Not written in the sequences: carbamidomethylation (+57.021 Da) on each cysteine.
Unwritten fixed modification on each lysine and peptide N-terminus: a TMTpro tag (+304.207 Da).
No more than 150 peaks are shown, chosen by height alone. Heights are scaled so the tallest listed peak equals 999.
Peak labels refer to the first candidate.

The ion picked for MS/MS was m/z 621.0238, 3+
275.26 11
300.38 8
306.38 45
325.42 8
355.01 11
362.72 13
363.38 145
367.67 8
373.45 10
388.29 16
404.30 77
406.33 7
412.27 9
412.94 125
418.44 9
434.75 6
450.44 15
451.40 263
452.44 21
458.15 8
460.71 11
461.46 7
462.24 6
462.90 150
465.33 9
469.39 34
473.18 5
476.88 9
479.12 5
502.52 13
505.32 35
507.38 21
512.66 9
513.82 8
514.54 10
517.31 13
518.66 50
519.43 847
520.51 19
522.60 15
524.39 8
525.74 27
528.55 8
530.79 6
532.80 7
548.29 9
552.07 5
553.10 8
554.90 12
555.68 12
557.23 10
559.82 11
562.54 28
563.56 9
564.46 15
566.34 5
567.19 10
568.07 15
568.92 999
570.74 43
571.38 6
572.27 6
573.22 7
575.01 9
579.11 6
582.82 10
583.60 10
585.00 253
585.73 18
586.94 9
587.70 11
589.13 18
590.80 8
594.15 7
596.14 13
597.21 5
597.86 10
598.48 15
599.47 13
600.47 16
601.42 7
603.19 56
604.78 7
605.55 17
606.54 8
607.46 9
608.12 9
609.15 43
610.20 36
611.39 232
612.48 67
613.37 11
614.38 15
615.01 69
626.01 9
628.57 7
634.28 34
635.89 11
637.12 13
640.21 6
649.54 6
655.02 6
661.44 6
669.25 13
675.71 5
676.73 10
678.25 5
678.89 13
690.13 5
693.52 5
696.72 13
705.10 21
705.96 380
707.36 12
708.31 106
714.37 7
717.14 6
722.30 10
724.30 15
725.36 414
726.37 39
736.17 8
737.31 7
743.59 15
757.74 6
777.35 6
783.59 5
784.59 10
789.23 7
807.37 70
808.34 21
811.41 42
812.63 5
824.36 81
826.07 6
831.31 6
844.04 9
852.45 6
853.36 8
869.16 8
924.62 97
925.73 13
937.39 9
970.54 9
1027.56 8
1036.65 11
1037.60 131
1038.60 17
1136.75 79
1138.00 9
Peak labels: 306.38 = y2²⁺, 363.38 = y3²⁺, 412.94 = y4²⁺, 451.40 = y1, 452.44 = y1 isotope, 462.90 = b5²⁺, 469.39 = y5²⁺, 519.43 = b6²⁺, 525.74 = y6²⁺, 568.92 = b7²⁺, 611.39 = y2, 612.48 = y2 isotope, 705.96 = b9²⁺, 708.31 = y3-NH3, 725.36 = y3, 726.37 = y3 isotope, 807.37 = y4-NH3, 808.34 = y4-NH3 isotope, 811.41 = b4, 824.36 = y4, 924.62 = b5, 925.73 = b5 isotope, 1037.60 = b6, 1038.60 = b6 isotope, 1136.75 = b7
Call: MLFDLLVNCK, very high, 99%
Modified residues: only the fixed ones
Error: -0.1 ppm
Intensity explained: 71%
Backbone bonds with an ion: 6 of 9
Taxon: Homo sapiens
Precursor neutral mass: 1860.050 Da

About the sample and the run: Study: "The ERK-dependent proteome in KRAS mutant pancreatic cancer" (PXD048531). The material is from Homo sapiens. Recorded for this sample: material: cultured cells; health: pancreatic ductal adenocarcinoma (KRAS mutant); extract: total peptides (global proteome); multiplexed conditions: SCH772984 1 uM vs vehicle (DMSO), 1 h and 24 h; fraction: 16. Cleaved with trypsin. Instrument = Orbitrap Fusion Lumos; fragmentation = CID. Fragments were measured at unit resolution, so match them within 0.5 m/z.